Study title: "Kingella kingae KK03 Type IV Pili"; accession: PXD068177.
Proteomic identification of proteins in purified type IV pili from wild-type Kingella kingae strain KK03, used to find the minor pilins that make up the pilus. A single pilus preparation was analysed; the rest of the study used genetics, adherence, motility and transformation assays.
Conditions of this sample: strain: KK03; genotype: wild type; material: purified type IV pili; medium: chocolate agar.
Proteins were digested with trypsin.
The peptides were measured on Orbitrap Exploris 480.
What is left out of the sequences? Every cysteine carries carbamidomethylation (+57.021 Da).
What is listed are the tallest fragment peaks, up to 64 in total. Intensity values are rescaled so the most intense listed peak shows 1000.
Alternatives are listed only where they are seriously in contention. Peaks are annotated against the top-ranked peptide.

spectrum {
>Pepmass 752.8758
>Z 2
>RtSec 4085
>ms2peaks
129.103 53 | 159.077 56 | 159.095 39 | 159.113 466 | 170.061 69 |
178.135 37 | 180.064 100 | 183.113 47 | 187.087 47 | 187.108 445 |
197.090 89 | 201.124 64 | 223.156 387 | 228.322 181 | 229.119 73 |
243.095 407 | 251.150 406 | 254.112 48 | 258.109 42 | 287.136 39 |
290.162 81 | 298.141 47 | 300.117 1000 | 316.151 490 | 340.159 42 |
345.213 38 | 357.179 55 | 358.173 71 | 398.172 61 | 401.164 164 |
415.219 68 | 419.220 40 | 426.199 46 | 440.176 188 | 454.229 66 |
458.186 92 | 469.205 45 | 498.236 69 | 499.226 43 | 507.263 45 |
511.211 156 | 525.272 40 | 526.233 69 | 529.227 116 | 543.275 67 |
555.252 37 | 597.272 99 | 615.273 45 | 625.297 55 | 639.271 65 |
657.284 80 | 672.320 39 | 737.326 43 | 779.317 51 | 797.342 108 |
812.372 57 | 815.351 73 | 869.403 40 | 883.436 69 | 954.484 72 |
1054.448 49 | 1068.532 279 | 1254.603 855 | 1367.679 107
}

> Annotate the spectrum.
[(507.26, "y4"), (883.44, "y7"), (954.48, "y8"), (1068.53, "y9"), (1254.60, "y10"), (1367.68, "y11"), (251.15, "b2"), (419.22, "b3-H2O"), (555.25, "b9-NH3^2"), (223.16, "a2"), (159.10, "Imm-W")]

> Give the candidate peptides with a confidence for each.
HLWNANYVQGFR
Certainty: 99%

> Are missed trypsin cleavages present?
None were missed.

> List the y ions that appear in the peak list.
y4, y7, y8, y9, y10 and y11.

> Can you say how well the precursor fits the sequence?
-0.1 ppm, based on a calculated m/z of 752.8758.